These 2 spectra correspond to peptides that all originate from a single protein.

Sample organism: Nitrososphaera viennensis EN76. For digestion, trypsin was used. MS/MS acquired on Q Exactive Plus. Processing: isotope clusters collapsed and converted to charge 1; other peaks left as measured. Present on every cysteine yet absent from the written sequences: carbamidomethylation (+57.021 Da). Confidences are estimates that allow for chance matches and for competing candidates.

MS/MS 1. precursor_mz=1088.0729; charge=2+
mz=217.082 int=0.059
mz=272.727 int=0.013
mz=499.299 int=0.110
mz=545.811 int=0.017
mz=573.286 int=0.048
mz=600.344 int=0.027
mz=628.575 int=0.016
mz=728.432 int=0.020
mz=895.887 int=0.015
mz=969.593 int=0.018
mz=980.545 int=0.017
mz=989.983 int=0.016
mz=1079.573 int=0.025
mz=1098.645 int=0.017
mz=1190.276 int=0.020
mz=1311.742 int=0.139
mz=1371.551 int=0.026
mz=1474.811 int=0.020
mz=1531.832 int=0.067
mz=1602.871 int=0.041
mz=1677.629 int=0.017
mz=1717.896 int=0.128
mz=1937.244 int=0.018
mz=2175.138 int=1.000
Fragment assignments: y5 at 499.299; y6 +T at 600.344; y7 +K at 728.432; y9 +IQ at 969.593; y10 +E at 1098.645; y13 +GGV at 1311.742; y14 +Y at 1474.811; y15 +G at 1531.832; y16 +A at 1602.871; y17 +D at 1717.896; b2 +SE at 217.082; b5 +LKD at 573.286; parent-NH3++ at 1079.573; parent at 2175.138
Interpretation: SELKDAGYGGVEIQKTPVGAR
Match confidence: 0.99
Not ruled out: none

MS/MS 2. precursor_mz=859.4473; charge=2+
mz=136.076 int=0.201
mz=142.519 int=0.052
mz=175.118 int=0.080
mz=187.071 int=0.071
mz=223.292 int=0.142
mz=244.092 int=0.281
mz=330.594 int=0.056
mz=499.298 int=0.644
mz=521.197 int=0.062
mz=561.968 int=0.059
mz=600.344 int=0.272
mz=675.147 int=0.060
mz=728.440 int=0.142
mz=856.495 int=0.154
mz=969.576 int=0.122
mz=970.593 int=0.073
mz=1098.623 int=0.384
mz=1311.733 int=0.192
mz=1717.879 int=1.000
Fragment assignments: y1 +R at 175.118; y5 at 499.298; y6 +T at 600.344; y7 +K at 728.440; y8 +Q at 856.495; y9 +I at 969.576; y10 +E at 1098.623; y13 +GGV at 1311.733; b2 +DA at 187.071; b3 +G at 244.092; b6 +YGG at 521.197; parent at 1717.879; immonium Y at 136.076
Interpretation: DAGYGGVEIQKTPVGAR
Match confidence: 0.99
Not ruled out: none

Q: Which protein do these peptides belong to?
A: Small ribosomal subunit protein uS3 (rps3p, A0A060HGH8).

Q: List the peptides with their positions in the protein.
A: SELKDAGYGGVEIQKTPVGAR (23-43), DAGYGGVEIQKTPVGAR (27-43).

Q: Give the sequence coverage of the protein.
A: Coverage = 21/232 residues = 9%.